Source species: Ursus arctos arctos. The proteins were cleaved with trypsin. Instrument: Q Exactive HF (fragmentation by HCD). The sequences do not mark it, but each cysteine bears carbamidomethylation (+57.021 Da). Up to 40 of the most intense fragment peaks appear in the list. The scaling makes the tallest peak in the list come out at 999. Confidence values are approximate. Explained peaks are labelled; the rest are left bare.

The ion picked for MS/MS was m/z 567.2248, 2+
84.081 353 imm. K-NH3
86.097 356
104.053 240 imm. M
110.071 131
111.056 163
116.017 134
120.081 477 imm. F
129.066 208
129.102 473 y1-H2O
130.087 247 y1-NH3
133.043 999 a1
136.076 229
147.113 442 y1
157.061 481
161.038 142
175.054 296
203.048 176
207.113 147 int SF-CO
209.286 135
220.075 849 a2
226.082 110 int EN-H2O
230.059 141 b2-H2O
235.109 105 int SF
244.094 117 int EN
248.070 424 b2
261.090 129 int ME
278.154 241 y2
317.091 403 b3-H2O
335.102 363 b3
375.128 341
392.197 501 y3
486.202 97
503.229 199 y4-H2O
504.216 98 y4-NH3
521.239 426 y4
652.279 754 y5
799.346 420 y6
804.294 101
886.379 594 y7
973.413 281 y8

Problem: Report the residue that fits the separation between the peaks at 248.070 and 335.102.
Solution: A difference of 87.032 is observed; it matches serine (S), residue mass 87.032.

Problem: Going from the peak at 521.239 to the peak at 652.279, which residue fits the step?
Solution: Subtraction gives 131.040, which matches the residue mass of methionine (M) (131.040).

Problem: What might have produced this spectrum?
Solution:
1. CSSFMENMK	high

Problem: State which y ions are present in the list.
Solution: y1, y2, y3, y4, y5, y6, y7 and y8.